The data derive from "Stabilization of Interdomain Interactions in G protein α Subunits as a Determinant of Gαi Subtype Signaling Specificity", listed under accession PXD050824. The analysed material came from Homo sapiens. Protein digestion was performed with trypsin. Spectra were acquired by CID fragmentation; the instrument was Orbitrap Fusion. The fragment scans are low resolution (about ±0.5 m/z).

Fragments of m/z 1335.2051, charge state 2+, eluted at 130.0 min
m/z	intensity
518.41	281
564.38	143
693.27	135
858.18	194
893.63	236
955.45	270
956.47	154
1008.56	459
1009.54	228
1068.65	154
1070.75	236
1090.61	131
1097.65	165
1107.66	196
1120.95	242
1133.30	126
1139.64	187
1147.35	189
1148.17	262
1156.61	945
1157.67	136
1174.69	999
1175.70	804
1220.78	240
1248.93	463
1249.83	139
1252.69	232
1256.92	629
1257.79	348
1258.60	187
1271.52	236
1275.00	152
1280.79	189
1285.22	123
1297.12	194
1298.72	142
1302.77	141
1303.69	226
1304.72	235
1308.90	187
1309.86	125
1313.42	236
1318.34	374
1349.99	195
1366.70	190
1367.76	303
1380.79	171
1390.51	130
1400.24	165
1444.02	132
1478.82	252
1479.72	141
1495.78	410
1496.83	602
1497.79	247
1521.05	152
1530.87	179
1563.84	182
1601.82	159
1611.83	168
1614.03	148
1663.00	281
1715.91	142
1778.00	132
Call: (tmt)-EAGSQK(tmt)DENLALYVENQFR (prob. 99%)
Mods: a TMT 6/10/11-plex tag on the N-terminus and a TMT 6/10/11-plex tag on K6
Molecular formula: C111[13C]8H187N29[15N]2O38
Theoretical neutral mass: 2668.3862 Da
Precursor error: +3.5 ppm
Matched intensity: 30%
Backbone bonds with an ion: 8 of 18
Protein's organism: Homo sapiens
Measured neutral mass: 2668.396 Da
Residues the ladder does not order: E1-D7, Y13-V14, N16-R19
Fragment assignments: 564.38 = y4, 693.27 = y5, 955.45 = y7, 1068.65 = y8, 1139.64 = y9, 1252.69 = y10, 1366.70 = y11, 1495.78 = y12, 1174.69 = b7, 1303.69 = b8, 1530.87 = b10, 1601.82 = b11, 858.18 = b12²⁺, 1478.82 = y12-NH3, 956.47 = y7 iso1, 1175.70 = b7 iso1, 1479.72 = y12-NH3 iso1